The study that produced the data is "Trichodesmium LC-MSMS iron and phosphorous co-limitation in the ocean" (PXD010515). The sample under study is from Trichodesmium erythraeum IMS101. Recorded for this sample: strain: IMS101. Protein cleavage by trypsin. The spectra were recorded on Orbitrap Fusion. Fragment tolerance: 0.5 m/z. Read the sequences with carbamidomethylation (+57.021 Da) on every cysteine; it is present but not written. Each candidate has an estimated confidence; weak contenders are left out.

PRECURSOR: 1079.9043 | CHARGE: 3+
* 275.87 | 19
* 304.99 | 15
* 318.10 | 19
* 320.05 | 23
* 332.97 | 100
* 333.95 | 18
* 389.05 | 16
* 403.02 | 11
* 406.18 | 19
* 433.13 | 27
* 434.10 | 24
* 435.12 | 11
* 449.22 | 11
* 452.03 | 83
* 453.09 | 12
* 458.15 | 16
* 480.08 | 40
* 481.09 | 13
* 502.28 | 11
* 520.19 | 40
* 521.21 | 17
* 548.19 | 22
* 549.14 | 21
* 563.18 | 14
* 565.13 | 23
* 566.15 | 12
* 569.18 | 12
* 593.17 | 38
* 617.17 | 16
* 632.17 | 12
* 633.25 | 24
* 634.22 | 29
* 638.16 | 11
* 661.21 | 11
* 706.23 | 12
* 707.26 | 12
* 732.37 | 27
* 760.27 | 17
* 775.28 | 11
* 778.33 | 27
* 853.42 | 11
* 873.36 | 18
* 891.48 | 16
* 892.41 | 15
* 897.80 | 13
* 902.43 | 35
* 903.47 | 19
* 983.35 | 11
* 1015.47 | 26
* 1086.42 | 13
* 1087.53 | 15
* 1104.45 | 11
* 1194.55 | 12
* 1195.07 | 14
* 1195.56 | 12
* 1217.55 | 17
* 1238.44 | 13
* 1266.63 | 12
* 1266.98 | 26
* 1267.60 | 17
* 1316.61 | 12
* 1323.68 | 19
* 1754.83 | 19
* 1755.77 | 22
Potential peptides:
- CDGFIIGSPTLGGHAPTQIQTALGIVLNTASK: 0.99
Molecular formula: C142H233N39O45S
Backbone bonds with an ion: 15 of 31
Protein match: Flavin reductase-like, FMN-binding (Tery_0770, Q117X8)
Species: Trichodesmium erythraeum
Observed mass: 3236.691 Da
Ion assignments:
ion	m/z
y(4)	406.18
y(5)	520.19
y(6)	633.25
y(7)	732.37
y(9)	902.43
y(10)	1015.47
y(17)	1754.83
y(24)++	1195.07
y(25)++	1238.44
y(26)++	1266.98
y(27)++	1323.68
b(2)	275.87
b(3)	332.97
b(4)	480.08
b(5)	593.17
b(6)	706.23
b(14)++	707.26
a(5)	565.13
a(3) or y(3)	304.99
a(4) or y(9)++	452.03
b(4) isotope	481.09
y(5) isotope	521.21
y(9) isotope	903.47
y(17) isotope	1755.77